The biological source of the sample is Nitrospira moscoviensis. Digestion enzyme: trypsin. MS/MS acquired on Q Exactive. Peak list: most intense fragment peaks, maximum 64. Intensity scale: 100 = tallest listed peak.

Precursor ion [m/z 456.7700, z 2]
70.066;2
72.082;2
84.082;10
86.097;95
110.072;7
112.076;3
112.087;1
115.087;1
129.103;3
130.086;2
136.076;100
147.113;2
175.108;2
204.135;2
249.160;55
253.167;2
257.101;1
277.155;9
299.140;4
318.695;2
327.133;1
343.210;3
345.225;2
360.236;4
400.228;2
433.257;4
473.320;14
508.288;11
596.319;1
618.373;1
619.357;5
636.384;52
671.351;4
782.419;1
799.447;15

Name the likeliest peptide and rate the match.
1. LYYLRGK	0.99

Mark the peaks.
84.082 [imm(K-NH3)]; 86.097 [imm(L/I)]; 112.087 [imm(R-NH3)]; 129.103 [y1-H2O]; 130.086 [y1-NH3]; 136.076 [imm(Y)]; 147.113 [y1]; 204.135 [y2]; 249.160 [a2]; 277.155 [b2]; 299.140 [YY-CO internal]; 318.695 [y5²⁺]; 327.133 [YY internal]; 343.210 [y3-NH3]; 360.236 [y3]; 400.228 [y6²⁺]; 433.257 [YLR internal]; 473.320 [y4]; 596.319 [YYLR internal]; 619.357 [y5-NH3]; 636.384 [y5]; 782.419 [y6-NH3]; 799.447 [y6]